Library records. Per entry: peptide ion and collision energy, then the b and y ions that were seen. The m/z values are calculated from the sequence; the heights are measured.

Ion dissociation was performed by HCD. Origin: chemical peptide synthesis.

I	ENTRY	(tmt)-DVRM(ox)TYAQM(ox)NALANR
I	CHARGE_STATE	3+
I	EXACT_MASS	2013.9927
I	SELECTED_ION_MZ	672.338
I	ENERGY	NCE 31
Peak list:
175.119 Th, 458 [y(1)]
289.162 Th, 68 [y(2)]
300.687 Th, 237 [b(3)(2+)]
345.197 Th, 1000 [b(1)]
360.199 Th, 186 [y(3)]
374.205 Th, 51 [b(4)(2+)]
424.729 Th, 51 [b(5)(2+)]
444.266 Th, 68 [b(2)]
467.232 Th, 34 [y(8)(2+)]
473.283 Th, 169 [y(4)]
506.260 Th, 68 [b(6)(2+)]
541.779 Th, 119 [b(7)(2+)]
544.320 Th, 169 [y(5)]
605.808 Th, 237 [b(8)(2+)]
658.363 Th, 356 [y(6)]
679.326 Th, 85 [b(9)(2+)]
736.347 Th, 102 [b(10)(2+)]
805.398 Th, 136 [y(7)]
828.408 Th, 102 [b(12)(2+)]
835.909 Th, 237 [y(14)(2+)]
863.926 Th, 85 [b(13)(2+)]
920.948 Th, 68 [b(14)(2+)]
933.457 Th, 85 [y(8)]
1004.494 Th, 34 [y(9)]
//

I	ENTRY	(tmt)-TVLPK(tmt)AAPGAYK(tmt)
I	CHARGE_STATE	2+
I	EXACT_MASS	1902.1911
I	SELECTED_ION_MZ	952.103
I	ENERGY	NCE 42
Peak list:
331.218 Th, 1000 [b(1)]
376.276 Th, 330 [y(1)]
430.286 Th, 970 [b(2)]
539.339 Th, 210 [y(2)]
543.370 Th, 650 [b(3)]
610.376 Th, 80 [y(3)]
667.398 Th, 60 [y(4)]
680.921 Th, 180 [y(9)(2+)]
737.463 Th, 50 [y(10)(2+)]
764.450 Th, 700 [y(5)]
835.488 Th, 230 [y(6)]
906.525 Th, 80 [y(7)]
997.681 Th, 190 [b(5)]
1068.718 Th, 120 [b(6)]
1139.755 Th, 70 [b(7)]
1360.835 Th, 150 [y(9)]
//

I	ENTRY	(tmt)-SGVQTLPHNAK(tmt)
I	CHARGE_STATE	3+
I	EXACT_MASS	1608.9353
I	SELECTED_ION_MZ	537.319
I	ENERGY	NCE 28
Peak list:
349.711 Th, 140 [y(4)(2+)]
376.276 Th, 90 [y(1)]
398.237 Th, 1000 [y(5)(2+)]
447.313 Th, 150 [y(2)]
454.779 Th, 50 [y(6)(2+)]
473.292 Th, 40 [b(3)]
505.303 Th, 10 [y(7)(2+)]
525.301 Th, 180 [b(8)(2+)]
561.356 Th, 370 [y(3)]
582.322 Th, 110 [b(9)(2+)]
601.351 Th, 90 [b(4)]
617.841 Th, 50 [b(10)(2+)]
698.415 Th, 130 [y(4)]
702.398 Th, 320 [b(5)]
795.467 Th, 340 [y(5)]
815.482 Th, 510 [b(6)]
//

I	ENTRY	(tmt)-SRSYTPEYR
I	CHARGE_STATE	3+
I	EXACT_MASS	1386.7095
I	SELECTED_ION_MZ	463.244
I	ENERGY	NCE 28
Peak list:
175.119 Th, 80 [y(1)]
237.155 Th, 60 [b(2)(2+)]
280.671 Th, 30 [b(3)(2+)]
282.642 Th, 50 [y(4)(2+)]
338.182 Th, 540 [y(2)]
362.203 Th, 10 [b(4)(2+)]
412.727 Th, 60 [b(5)(2+)]
461.253 Th, 20 [b(6)(2+)]
467.225 Th, 10 [y(3)]
525.775 Th, 1000 [b(7)(2+)]
564.278 Th, 140 [y(4)]
607.306 Th, 80 [b(8)(2+)]
665.325 Th, 20 [y(5)]
828.389 Th, 10 [y(6)]
915.421 Th, 10 [y(7)]
//

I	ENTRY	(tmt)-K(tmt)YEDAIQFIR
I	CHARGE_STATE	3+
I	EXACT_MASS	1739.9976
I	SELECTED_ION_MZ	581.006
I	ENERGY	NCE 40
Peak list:
175.119 Th, 850 [y(1)]
288.203 Th, 70 [y(2)]
294.218 Th, 150 [b(1)(2+)]
375.749 Th, 70 [b(2)(2+)]
435.271 Th, 80 [y(3)]
440.271 Th, 150 [b(3)(2+)]
497.784 Th, 1000 [b(4)(2+)]
533.303 Th, 630 [b(5)(2+)]
563.330 Th, 100 [y(4)]
587.428 Th, 20 [b(1)]
589.845 Th, 390 [b(6)(2+)]
653.874 Th, 400 [b(7)(2+)]
676.414 Th, 50 [y(5)]
727.408 Th, 50 [b(8)(2+)]
747.451 Th, 320 [y(6)]
783.950 Th, 70 [b(9)(2+)]
862.478 Th, 70 [y(7)]
991.521 Th, 30 [y(8)]
994.561 Th, 40 [b(4)]
1065.598 Th, 30 [b(5)]
1154.584 Th, 60 [y(9)]
1178.682 Th, 20 [b(6)]
//

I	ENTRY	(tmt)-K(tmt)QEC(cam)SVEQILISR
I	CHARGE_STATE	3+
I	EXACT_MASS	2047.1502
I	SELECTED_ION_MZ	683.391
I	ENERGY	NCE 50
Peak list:
175.119 Th, 1000 [y(1)]
262.151 Th, 290 [y(2)]
294.218 Th, 170 [b(1)(2+)]
358.247 Th, 230 [b(2)(2+)]
375.235 Th, 220 [y(3)]
422.768 Th, 420 [b(3)(2+)]
488.319 Th, 200 [y(4)]
502.784 Th, 530 [b(4)(2+)]
546.300 Th, 970 [b(5)(2+)]
587.428 Th, 200 [b(1)]
595.834 Th, 320 [b(6)(2+)]
601.403 Th, 160 [y(5)]
660.355 Th, 300 [b(7)(2+)]
724.384 Th, 140 [b(8)(2+)]
729.462 Th, 240 [y(6)]
858.504 Th, 130 [y(7)]
1004.560 Th, 120 [b(4)]
1044.605 Th, 80 [y(9)]
1091.592 Th, 70 [b(5)]
//

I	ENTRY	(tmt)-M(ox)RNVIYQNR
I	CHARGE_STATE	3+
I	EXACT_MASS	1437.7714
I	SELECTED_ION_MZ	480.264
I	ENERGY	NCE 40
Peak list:
175.119 Th, 790 [y(1)]
289.162 Th, 100 [y(2)]
290.646 Th, 30 [y(4)(2+)]
324.178 Th, 50 [b(3)(2+)]
373.713 Th, 30 [b(4)(2+)]
377.206 Th, 30 [b(1)]
417.220 Th, 250 [y(3)]
430.255 Th, 40 [b(5)(2+)]
531.794 Th, 260 [y(8)(2+)]
580.284 Th, 1000 [y(4)]
693.368 Th, 480 [y(5)]
792.436 Th, 160 [y(6)]
906.479 Th, 190 [y(7)]
//

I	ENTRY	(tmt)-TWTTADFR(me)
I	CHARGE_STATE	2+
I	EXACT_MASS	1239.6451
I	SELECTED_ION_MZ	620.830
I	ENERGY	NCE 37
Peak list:
189.135 Th, 120 [y(1)]
331.218 Th, 130 [b(1)]
336.203 Th, 1000 [y(2)]
517.297 Th, 60 [b(2)]
618.345 Th, 50 [b(3)]
623.315 Th, 10 [y(5)]
719.393 Th, 40 [b(4)]
724.362 Th, 20 [y(6)]
790.430 Th, 30 [b(5)]
905.457 Th, 260 [b(6)]
910.442 Th, 30 [y(7)]
//

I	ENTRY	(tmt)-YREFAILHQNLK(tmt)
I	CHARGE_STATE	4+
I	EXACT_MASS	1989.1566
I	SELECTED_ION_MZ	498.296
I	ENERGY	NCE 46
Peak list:
275.171 Th, 50 [b(2)(2+)]
339.692 Th, 70 [b(3)(2+)]
376.276 Th, 1000 [y(1)]
393.234 Th, 60 [b(1)]
413.226 Th, 140 [b(4)(2+)]
448.745 Th, 580 [b(5)(2+)]
463.261 Th, 20 [b(9)(3+)]
489.360 Th, 320 [y(2)]
505.287 Th, 690 [b(6)(2+)]
549.335 Th, 30 [b(2)]
561.829 Th, 380 [b(7)(2+)]
603.403 Th, 220 [y(3)]
630.359 Th, 40 [b(8)(2+)]
678.377 Th, 30 [b(3)]
731.461 Th, 60 [y(4)]
825.446 Th, 60 [b(4)]
896.483 Th, 210 [b(5)]
1009.567 Th, 220 [b(6)]
1122.651 Th, 60 [b(7)]
//

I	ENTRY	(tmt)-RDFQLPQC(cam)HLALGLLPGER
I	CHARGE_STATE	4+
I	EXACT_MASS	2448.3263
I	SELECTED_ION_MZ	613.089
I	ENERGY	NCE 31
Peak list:
175.119 Th, 70 [y(1)]
229.622 Th, 90 [y(4)(2+)]
251.153 Th, 50 [b(2)(2+)]
286.164 Th, 20 [y(5)(2+)]
361.183 Th, 20 [y(3)]
388.716 Th, 10 [b(4)(2+)]
445.258 Th, 80 [b(5)(2+)]
458.236 Th, 560 [y(4)]
471.242 Th, 820 [b(9)(3+)]
493.785 Th, 30 [b(6)(2+)]
501.298 Th, 10 [b(2)]
508.936 Th, 630 [b(10)(3+)]
532.615 Th, 1000 [b(11)(3+)]
557.814 Th, 200 [b(7)(2+)]
570.310 Th, 200 [b(12)(3+)]
571.320 Th, 220 [y(5)]
588.348 Th, 20 [y(11)(2+)]
589.317 Th, 430 [b(13)(3+)]
627.012 Th, 110 [b(14)(3+)]
637.829 Th, 580 [b(8)(2+)]
664.707 Th, 40 [b(15)(3+)]
684.404 Th, 140 [y(6)]
706.359 Th, 640 [b(9)(2+)]
741.425 Th, 770 [y(7)]
762.901 Th, 60 [b(10)(2+)]
776.425 Th, 10 [b(4)]
780.919 Th, 30 [y(14)(2+)]
798.419 Th, 90 [b(11)(2+)]
837.461 Th, 20 [y(15)(2+)]
854.509 Th, 540 [y(8)]
854.961 Th, 30 [b(12)(2+)]
883.472 Th, 180 [b(13)(2+)]
889.509 Th, 30 [b(5)]
925.547 Th, 720 [y(9)]
940.014 Th, 110 [b(14)(2+)]
996.556 Th, 40 [b(15)(2+)]
1038.631 Th, 130 [y(10)]
1274.651 Th, 20 [b(8)]
//

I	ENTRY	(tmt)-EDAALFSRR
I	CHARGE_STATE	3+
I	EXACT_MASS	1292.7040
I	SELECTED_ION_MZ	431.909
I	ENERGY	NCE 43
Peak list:
166.114 Th, 20 [y(2)(2+)]
175.119 Th, 830 [y(1)]
209.630 Th, 40 [y(3)(2+)]
283.164 Th, 80 [y(4)(2+)]
331.220 Th, 90 [y(2)]
339.706 Th, 70 [y(5)(2+)]
359.213 Th, 200 [b(1)]
375.224 Th, 60 [y(6)(2+)]
410.743 Th, 230 [y(7)(2+)]
418.252 Th, 60 [y(3)]
468.257 Th, 50 [y(8)(2+)]
474.240 Th, 1000 [b(2)]
545.277 Th, 600 [b(3)]
560.303 Th, 10 [b(8)(2+)]
565.320 Th, 50 [y(4)]
616.314 Th, 330 [b(4)]
678.405 Th, 20 [y(5)]
729.398 Th, 40 [b(5)]
876.466 Th, 10 [b(6)]
//